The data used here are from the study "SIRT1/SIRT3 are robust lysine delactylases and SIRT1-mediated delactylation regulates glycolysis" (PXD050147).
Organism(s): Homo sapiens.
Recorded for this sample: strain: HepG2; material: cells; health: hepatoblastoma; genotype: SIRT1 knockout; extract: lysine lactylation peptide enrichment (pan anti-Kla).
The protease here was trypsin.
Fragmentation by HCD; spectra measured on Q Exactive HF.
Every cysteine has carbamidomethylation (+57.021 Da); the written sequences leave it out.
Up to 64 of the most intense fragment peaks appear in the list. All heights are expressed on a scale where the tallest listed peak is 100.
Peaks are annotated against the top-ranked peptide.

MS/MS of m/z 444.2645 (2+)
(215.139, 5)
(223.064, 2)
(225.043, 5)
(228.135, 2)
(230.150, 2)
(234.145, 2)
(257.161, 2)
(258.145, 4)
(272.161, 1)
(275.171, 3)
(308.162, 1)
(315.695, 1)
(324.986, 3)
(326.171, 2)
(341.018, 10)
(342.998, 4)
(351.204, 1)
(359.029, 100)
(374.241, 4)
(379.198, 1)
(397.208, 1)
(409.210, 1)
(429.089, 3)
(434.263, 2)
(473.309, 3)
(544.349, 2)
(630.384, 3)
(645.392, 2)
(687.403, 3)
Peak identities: 275.171 (y(2)); 374.241 (y(3)); 473.309 (y(4)); 544.349 (y(5)); 645.392 (y(6)); 257.161 (y(2)-H2O); 258.145 (y(2)-NH3); 326.171 (b(3)-H2O); 397.208 (b(4)-H2O); 215.139 (a(2))
Best hit: ELTAVVQK
Est. probability: 90%
Chemical formula: C39H70N10O13; Theoretical neutral mass: 886.5124 Da; Matched intensity: 15%; Order not shown by the fragments: E1-L2, Q7-K8